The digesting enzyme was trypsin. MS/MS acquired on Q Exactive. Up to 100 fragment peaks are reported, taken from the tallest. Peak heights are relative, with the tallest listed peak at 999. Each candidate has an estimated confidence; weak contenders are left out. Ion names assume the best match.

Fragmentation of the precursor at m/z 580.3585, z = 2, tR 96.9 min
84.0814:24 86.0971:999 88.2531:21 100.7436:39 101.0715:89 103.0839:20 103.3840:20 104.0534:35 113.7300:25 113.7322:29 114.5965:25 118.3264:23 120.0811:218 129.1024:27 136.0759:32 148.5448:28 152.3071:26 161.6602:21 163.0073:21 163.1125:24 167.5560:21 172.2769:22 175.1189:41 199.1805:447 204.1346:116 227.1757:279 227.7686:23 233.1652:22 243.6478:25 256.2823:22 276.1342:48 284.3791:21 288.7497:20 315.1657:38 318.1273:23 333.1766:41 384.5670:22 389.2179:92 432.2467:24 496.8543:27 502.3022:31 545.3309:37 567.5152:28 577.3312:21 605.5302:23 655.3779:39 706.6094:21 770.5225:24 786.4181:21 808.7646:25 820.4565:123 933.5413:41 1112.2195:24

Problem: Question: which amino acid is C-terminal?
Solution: K, that is, lysine.

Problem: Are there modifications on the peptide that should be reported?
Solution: The answer is no.

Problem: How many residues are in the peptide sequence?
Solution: Residue count: 10.

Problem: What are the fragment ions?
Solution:
204.1346,y2 +GK
333.1766,y3 +E
432.2467,y4 +V
545.3309,y5 +L
820.4565,y7 +FQ
933.5413,y8 +L
227.1757,b2 +LL
129.1024,y1-H2O
315.1657,y3-H2O
655.3779,y6-H2O
199.1805,a2
276.1342,internal FQ
389.2179,internal LFQ
502.3022,internal LLFQ
84.0814,imm K-NH3
86.0971,imm L/I
101.0715,imm Q
120.0811,imm F

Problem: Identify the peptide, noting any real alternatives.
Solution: LLLFQLVEGK (0.99)

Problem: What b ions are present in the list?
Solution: b2.

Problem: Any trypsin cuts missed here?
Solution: The peptide contains none.

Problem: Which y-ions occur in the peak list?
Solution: y2, y3, y4, y5, y7 and y8.

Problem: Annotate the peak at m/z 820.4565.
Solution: The identity of the m/z 820.4565 peak is y7: the last 7 residues (FQLVEGK), charge 1+.